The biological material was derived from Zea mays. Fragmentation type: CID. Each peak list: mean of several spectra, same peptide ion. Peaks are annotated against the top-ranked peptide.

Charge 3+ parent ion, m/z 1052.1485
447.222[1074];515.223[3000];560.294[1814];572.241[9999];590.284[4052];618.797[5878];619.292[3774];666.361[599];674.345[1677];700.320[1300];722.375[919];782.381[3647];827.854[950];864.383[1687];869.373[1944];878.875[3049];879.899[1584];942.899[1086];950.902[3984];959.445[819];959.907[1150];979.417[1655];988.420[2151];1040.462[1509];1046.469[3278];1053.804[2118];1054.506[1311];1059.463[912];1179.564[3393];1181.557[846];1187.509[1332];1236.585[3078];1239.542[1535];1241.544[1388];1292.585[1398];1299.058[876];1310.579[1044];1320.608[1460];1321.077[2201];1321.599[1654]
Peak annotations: y6+ (572.241) | y13++ (618.797) | y12++ (590.284) | y13++ 13C (619.292) | y8+ (782.381) | y12+ (1179.564) | precursor-NH3+++ (1046.469) | y13+ (1236.585) | y5+ (515.223) | b9-NH3+ (988.420) | b5+ (560.294) | b6+ (674.345) | b11+ (1239.542) | b25++ (1320.608) | b12-H2O+ (1292.585) | y14++ (700.320) | b4+ (447.222) | b12+ (1310.579) | b10-NH3+ (1059.463)
Putative peptide: YSPVLNTDDAYASQETYGPDGKPIGPPMGN, 0.90
Elemental formula: C138H204N34O49S | Monoisotopic mass: 3153.4237 Da | Organism: Zea mays